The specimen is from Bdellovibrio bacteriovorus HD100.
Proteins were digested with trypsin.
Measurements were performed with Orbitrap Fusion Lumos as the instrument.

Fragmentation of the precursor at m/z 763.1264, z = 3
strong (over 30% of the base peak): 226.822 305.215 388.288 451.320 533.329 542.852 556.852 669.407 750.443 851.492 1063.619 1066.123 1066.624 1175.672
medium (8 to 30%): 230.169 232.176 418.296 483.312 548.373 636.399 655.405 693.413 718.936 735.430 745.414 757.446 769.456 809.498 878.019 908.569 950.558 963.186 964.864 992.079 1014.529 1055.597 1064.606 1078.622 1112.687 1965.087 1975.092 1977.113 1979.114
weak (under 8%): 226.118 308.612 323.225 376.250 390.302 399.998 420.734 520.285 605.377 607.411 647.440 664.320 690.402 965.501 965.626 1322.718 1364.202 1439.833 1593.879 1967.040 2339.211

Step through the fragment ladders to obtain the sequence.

The precursor ion at m/z 763.1264 carries charge 3+, so its neutral mass is 2286.357 Da.

y ladder from the C-terminus, baseline water + proton = 19.018:
y1 451.320: +432.302 = K(+304.21)
y3 636.399: +185.079 = a mass that would fit A + N, or G + Q
y4 693.413: +57.014 = G
y5 750.443: +57.030 = G
y6 851.492: +101.049 = T
y7 950.558: +99.066 = V
y8 1078.622: +128.064 = Q
y9 1175.672: +97.050 = P
Mass difference, last y ion to MH+: 1111.69 = an open gap

b ladder, read from the N-terminal end, beginning with a proton (1.007):
b1 418.296: +417.289 = L/I with the terminal +304.21
b2 533.329: +115.033 = D
b3 965.626: +432.297 = K(+304.21)
b4 1112.687: +147.061 = F

Reading, N- to C-terminus: [TMTpro]-LDK[TMTpro]FPQVTGG{185.079}K[TMTpro] (unresolved stretches are given as masses). I and L are not distinguished.

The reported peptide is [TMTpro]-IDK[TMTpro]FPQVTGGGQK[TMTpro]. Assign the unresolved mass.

- GQ: calculated 185.080, observed 185.079
The whole peptide comes to 2286.352 Da, against 2286.357 measured.

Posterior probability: 99%
Labelled peaks:
ion	m/z
int(PQ)	226.12
cleaved tag	305.22
a1	390.30
b1	418.30
y1	451.32
b3²⁺	483.31
b2	533.33
b4²⁺	556.85
b5²⁺	605.38
y3	636.40
b6²⁺	669.41
y4	693.41
b7²⁺	718.94
y5	750.44
precursor-NH3³⁺	757.45
b8²⁺	769.46
y6	851.49
y11²⁺	878.02
y7	950.56
b3	965.63
y8	1078.62
b4	1112.69
y9	1175.67
y10	1322.72